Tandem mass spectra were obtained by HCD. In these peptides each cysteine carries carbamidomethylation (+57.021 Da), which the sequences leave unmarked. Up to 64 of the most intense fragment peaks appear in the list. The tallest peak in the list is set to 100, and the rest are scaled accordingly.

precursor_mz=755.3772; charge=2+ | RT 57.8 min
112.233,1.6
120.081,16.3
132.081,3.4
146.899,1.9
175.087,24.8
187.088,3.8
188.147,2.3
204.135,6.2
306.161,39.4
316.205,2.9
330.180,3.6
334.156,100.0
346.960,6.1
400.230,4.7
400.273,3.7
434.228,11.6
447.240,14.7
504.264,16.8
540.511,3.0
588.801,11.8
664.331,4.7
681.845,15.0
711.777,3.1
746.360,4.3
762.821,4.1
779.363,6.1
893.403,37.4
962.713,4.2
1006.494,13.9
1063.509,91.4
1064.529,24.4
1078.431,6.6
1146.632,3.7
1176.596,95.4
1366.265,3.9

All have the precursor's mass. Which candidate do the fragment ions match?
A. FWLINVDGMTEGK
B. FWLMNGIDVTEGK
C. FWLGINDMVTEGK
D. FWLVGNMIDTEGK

C; FWLGINDMVTEGK. The b and y ion matches total 8 for A, 8 for B, 13 for C and 8 for D.

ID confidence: 0.99
Peak annotations: y2+ (204.14); y4+ (434.23); y6+ (664.33); y7+ (779.36); y8+ (893.40); y9+ (1006.49); y10+ (1063.51); y11+ (1176.60); y11++ (588.80); y12++ (681.85); b2+ (334.16); b3+ (447.24); b4+ (504.26); a2+ (306.16); p-H2O++ (746.36); immonium F (120.08)